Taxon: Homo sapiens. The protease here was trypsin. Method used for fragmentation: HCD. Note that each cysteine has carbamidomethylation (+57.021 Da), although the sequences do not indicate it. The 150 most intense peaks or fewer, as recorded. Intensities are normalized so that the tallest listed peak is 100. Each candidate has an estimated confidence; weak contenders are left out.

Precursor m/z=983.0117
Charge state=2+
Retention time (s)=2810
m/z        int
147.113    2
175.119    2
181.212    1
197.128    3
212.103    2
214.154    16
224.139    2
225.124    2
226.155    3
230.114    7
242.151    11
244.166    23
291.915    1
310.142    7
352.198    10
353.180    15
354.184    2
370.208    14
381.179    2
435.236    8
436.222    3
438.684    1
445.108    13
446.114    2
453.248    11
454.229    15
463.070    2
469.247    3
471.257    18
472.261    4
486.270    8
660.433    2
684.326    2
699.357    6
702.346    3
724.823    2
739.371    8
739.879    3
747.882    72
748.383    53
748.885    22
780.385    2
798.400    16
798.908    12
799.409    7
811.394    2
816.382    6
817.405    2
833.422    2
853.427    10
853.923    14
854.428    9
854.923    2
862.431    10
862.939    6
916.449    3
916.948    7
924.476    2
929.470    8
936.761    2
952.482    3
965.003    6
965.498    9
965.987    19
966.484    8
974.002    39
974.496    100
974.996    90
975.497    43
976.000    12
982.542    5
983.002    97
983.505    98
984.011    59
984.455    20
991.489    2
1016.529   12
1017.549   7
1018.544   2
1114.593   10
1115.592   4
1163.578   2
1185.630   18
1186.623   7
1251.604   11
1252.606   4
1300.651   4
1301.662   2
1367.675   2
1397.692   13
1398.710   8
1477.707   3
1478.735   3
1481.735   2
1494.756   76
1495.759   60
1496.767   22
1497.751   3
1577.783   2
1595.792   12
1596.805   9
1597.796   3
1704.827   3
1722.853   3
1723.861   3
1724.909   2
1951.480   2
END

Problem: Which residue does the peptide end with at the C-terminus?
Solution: Lysine, written K.

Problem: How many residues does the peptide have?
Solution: 18 amino acid residues.

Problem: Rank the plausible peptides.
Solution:
- QIQTPPDAGKLNSENQPK (prob. 0.99)

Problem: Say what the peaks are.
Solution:
147.113: y1
212.103: int(QT-H2O)
214.154: a2
224.139: b2-H2O
225.124: b2-NH3
226.155: y2-H2O
230.114: int(QT)
242.151: b2
244.166: y2
310.142: int(PPD)
352.198: b3-H2O
353.180: b3-NH3
354.184: b3-NH3 isotope
370.208: b3
381.179: int(PPDA)
453.248: b4-H2O
454.229: b4-NH3
469.247: y4-NH3
471.257: b4
472.261: b4 isotope
486.270: y4
684.326: y6-H2O
699.357: y13++
702.346: y6
739.371: y14-NH3++
739.879: y14-NH3++ isotope
747.882: y14++
748.383: y14++ isotope
748.885: y14++ 2nd isotope
780.385: b7
798.400: y15++
798.908: y15++ isotope
799.409: y15++ 2nd isotope
816.382: y7
833.422: b8-H2O
853.427: y16-H2O++
853.923: y16-NH3++
854.428: y16-NH3++ isotope
854.923: y16-NH3++ 2nd isotope
862.431: y16++
862.939: y16++ isotope
929.470: y8
974.002: precursor-H2O++
974.496: precursor-NH3++
974.996: precursor-NH3++ isotope
975.497: precursor-NH3++ 2nd isotope
976.000: precursor-NH3++ 3rd isotope
983.002: precursor++
983.505: precursor++ isotope
984.011: precursor++ 2nd isotope
1114.593: y10
1115.592: y10 isotope
1185.630: y11
1300.651: y12
1301.662: y12 isotope
1397.692: y13
1477.707: y14-NH3
1494.756: y14
1495.759: y14 isotope
1496.767: y14 2nd isotope
1577.783: y15-H2O
1595.792: y15
1596.805: y15 isotope
1597.796: y15 2nd isotope
1704.827: b16-NH3
1723.861: y16

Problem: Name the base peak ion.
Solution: Ion: precursor-NH3++. m/z: 974.496. Corresponds to the whole peptide after loss of ammonia.

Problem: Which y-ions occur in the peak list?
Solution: y1, y2, y4, y6, y7, y8, y10, y11, y12, y13, y14, y15 and y16.

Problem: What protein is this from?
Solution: Transcription initiation factor TFIID subunit 3 (TAF3, Q5VWG9), residues 361 to 378.